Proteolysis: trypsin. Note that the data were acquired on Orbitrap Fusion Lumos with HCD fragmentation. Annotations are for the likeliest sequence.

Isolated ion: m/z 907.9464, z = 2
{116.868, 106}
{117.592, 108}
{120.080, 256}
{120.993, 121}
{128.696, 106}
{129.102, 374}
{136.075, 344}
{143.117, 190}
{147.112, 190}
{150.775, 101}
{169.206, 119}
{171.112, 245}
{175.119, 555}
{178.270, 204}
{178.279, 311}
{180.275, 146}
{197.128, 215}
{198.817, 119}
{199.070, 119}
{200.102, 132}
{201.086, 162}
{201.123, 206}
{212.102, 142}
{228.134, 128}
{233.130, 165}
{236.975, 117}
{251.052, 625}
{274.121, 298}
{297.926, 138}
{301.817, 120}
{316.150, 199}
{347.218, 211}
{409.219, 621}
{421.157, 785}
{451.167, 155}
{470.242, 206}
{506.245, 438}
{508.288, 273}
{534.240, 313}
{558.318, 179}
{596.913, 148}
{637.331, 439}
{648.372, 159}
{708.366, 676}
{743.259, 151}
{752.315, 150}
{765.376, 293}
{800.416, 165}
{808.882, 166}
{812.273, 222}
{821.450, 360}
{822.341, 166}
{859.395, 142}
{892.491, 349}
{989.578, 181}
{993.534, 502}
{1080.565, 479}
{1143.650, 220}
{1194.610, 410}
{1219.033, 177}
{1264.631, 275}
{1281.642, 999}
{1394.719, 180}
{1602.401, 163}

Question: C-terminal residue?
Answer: Arginine, i.e. R.

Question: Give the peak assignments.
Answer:
120.080 imm F
143.117 a(2)
171.112 b(2)
175.119 y(1)
201.086 int. AE
201.123 int. IS
251.052 int. CM[+15.9949]
274.121 b(3)
409.219 y(3)
421.157 b(4)
451.167 int. CM[+15.9949]IS
470.242 b(5)-CH4SO
506.245 a(5)
508.288 y(4)
534.240 b(5)
637.331 y(5)
708.366 y(6)
821.450 y(7)
822.341 b(8)
859.395 b(9)-CH4SO
892.491 y(8)
993.534 y(9)
1080.565 y(10)
1194.610 y(11)
1281.642 y(12)
1394.719 y(13)

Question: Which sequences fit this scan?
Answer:
1. AVCM[+15.9949]ISNSTAIAEVFSR: 99%

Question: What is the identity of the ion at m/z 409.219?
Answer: The m/z 409.219 peak is y(3), meaning the last 3 residues (FSR), charge 1+.

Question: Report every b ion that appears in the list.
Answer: b2, b3, b4, b5 and b8.